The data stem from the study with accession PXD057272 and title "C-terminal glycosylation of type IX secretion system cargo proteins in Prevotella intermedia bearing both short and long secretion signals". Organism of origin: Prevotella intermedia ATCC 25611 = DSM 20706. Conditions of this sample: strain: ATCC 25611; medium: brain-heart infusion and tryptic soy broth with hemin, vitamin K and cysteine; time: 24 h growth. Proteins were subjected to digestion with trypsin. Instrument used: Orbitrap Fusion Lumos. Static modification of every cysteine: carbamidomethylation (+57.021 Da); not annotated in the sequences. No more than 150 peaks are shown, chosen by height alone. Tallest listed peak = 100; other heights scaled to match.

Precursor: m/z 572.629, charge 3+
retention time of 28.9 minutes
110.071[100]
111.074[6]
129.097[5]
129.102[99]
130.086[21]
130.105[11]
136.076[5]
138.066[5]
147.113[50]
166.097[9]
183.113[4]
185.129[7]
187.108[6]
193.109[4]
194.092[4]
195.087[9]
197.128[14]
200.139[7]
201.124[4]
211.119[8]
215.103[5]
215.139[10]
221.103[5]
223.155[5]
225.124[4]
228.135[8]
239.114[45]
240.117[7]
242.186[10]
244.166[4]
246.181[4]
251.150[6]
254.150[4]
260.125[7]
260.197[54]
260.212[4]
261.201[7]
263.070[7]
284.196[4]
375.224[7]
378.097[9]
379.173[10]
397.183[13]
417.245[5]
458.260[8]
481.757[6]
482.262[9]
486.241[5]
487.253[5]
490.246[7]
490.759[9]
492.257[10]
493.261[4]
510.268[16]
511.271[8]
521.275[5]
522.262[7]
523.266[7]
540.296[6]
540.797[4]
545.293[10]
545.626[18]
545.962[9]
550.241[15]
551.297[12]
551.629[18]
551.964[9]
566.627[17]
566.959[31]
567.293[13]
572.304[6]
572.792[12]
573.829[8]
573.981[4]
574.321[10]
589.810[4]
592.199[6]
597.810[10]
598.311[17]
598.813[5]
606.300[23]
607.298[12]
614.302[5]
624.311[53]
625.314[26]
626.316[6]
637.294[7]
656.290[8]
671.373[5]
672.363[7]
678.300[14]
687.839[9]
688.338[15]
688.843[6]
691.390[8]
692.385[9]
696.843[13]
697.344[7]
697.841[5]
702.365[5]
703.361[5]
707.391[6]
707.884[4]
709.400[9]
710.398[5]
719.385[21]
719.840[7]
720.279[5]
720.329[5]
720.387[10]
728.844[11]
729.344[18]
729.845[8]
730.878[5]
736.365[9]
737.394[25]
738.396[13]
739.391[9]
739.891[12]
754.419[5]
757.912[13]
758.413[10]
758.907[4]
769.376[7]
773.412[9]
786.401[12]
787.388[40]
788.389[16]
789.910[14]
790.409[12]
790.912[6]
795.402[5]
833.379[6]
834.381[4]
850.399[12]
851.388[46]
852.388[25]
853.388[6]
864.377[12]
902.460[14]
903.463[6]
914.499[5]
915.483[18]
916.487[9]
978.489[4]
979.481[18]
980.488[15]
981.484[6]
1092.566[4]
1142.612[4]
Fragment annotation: immonium H (110.071); y1-18 (129.102); y2 (260.197); b6 (624.311); y1 (147.113); y7 (851.388); b2 (239.114); y7-64 (787.388); precursor-17^3+ (566.959); b6 isotope (625.314); b7 (737.394); y7 isotope (852.388); b6-18 (606.300); b7-18 (719.385); y1-17 (130.086); b13^2+ isotope (729.344); y8 (979.481); precursor-64^3+ isotope (551.629); y8-64 (915.483); precursor-18^3+ (566.627); y7-64 isotope (788.389); b5 (510.268); y8 isotope (980.488); internal TL-18 (197.128); y14^2+ (789.910); precursor-17^3+ isotope (567.293); y14-64^2+ (757.912); b7 isotope (738.396); b4 (397.183); y14^2+ isotope (790.409); precursor-64^3+ (551.297); y1-18 isotope (130.105); b13^2+ (728.844); b5-18 (492.257); internal TL (215.139); y2-18 (242.186); b11^2+ (597.810); b4-18 (379.173); y14-64^2+ isotope (758.413); b9^2+ (490.759); a7 (709.400); precursor-64^3+ 2nd isotope (551.964); internal DM(ox)N(deam) (378.097); y6 (736.365); y8-64 isotope (916.487); a2 (211.119); b13^2+ 2nd isotope (729.845); b5 isotope (511.271); y4-64 (458.260); internal LN (228.135); internal DM(ox) (263.070); b2 isotope (240.117); y4 (522.262); y3 (375.224); internal TGT (260.125); y2 isotope (261.201); internal LN-28 (200.139); y5 (637.294); y8^2+ (490.246); b13-18^2+ (719.840); y7-18 (833.379); immonium H isotope (111.074); b10^2+ (540.296); y8 2nd isotope (981.484); b9-18^2+ (481.757); y14^2+ 2nd isotope (790.912); b6 2nd isotope (626.316); internal DV-28 (187.108); y7 2nd isotope (853.388); a7 isotope (710.398); y13-17^2+ (730.878); internal DV (215.103); b2-18 (221.103); b13-17^2+ (720.329); y12-17^2+ (702.365); y7-18 isotope (834.381); y13^3+ (493.261); b10^2+ isotope (540.797); y10-64 (1142.612); y9 (1092.566)
First choice: HTGTLNIKDVDM(ox)N(deam)IK
Match probability: 90%
Alternatives: none close
PTMs: oxidation on M12 and deamidation on N13
Chemical formula: C72H122N20O26S
Share of listed intensity explained: 71%
Backbone bonds with an ion: 13 of 14